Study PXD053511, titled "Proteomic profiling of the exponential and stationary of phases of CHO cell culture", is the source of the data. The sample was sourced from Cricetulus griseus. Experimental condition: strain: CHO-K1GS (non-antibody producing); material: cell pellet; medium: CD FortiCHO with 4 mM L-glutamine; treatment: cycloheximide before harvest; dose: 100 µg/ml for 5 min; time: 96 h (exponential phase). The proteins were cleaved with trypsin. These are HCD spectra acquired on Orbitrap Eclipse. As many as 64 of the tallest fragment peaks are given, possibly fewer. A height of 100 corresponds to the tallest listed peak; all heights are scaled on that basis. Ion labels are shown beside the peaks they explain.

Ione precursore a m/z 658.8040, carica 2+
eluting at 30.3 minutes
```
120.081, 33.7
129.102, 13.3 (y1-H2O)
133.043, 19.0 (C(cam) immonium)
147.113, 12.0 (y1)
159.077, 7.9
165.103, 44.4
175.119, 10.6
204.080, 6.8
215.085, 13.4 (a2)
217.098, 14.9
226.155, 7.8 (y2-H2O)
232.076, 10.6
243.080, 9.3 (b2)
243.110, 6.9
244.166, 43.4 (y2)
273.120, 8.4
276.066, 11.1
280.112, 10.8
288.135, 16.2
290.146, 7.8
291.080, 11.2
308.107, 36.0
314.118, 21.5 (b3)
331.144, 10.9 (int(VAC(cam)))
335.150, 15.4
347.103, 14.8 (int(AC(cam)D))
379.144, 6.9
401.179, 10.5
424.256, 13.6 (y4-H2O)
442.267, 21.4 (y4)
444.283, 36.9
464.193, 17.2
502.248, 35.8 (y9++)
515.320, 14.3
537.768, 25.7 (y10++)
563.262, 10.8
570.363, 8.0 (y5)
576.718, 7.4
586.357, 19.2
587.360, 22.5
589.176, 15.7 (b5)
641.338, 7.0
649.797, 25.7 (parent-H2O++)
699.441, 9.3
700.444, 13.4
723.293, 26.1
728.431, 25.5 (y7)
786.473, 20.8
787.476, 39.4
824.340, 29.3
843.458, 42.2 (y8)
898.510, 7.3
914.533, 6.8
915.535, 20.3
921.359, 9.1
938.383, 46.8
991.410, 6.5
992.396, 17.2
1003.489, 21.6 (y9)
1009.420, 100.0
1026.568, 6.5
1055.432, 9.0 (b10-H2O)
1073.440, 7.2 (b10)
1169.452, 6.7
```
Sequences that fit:
#1 C(pyrocam)VAC(cam)DASKPTPK	75%
Observed mass: 1315.593 Da